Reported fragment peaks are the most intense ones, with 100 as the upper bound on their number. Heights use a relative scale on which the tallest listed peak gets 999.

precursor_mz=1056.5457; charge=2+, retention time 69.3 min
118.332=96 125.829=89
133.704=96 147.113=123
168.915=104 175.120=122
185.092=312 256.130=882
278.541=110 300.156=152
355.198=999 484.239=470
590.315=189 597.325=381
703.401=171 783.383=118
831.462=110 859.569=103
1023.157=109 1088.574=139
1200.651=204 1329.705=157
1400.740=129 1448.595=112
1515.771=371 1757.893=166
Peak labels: 147.113 -> y1+ +K, 590.315 -> y5+, 703.401 -> y6+ +L, 831.462 -> y7+ +Q, 1200.651 -> y10+ +IQQ, 1329.705 -> y11+ +E, 1400.740 -> y12+ +A, 1515.771 -> y13+ +D, 1757.893 -> y15+ +EI, 185.092 -> b2+ +(+42.01)-AA, 256.130 -> b3+ +A, 355.198 -> b4+ +V, 484.239 -> b5+ +E, 597.325 -> b6+ +I, 783.383 -> b8+ +DA, 300.156 -> int AVE
Best match: (+42.01)-AAAVEIDAEIQQQLTNEVK (confidence 99%)
Modified residues: acetylation on the N-terminus
Error: +1.1 ppm
Observed mass: 2111.077 Da
Stretches of unproven order: A1-A2, I10-Q12, T15-V18

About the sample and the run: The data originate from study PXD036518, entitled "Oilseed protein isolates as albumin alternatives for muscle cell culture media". Sample details: organism: Brassica napus; material: rapeseed protein isolate; extract: alkaline extraction, acid precipitation, soluble at pH 7.2, ultrafiltration 3 kDa. The enzyme used for digestion was trypsin. Which instrument and fragmentation? Orbitrap Exploris 480 and HCD.